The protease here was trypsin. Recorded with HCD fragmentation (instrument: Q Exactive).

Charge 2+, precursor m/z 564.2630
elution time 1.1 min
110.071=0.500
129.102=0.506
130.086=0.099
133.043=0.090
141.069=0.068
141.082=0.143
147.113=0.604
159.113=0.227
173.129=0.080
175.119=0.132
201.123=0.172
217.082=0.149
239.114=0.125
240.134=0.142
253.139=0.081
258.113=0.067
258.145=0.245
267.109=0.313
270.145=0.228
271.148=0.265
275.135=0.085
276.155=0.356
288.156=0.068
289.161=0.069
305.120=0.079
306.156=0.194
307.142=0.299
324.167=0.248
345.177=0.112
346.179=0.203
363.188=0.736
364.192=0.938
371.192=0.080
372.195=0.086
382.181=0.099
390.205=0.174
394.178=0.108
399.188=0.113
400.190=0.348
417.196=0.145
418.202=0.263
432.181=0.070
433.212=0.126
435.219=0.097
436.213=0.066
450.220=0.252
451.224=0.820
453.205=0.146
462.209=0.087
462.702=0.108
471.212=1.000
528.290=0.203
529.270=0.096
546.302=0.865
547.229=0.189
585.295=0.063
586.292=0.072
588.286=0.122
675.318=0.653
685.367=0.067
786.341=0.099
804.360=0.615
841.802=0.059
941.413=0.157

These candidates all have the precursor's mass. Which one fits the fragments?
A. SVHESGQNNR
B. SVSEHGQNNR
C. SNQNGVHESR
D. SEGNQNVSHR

Answer: A
b and y ions with a match: 9 for A, 5 for B, 1 for C and 2 for D.

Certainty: 0.99
Assigned peaks:
| m/z | ion |
|---|---|
| 110.071 | imm(H) |
| 159.113 | a2 |
| 175.119 | y1 |
| 271.148 | y2-H2O |
| 289.161 | y2 |
| 306.156 | b3-H2O |
| 324.167 | b3 |
| 394.178 | y7-NH3++ |
| 453.205 | b4 |
| 462.209 | y8-H2O++ |
| 462.702 | y8-NH3++ |
| 471.212 | y8++ |
| 588.286 | y5 |
| 675.318 | y6 |
| 786.341 | y7-H2O |
| 804.360 | y7 |
| 941.413 | y8 |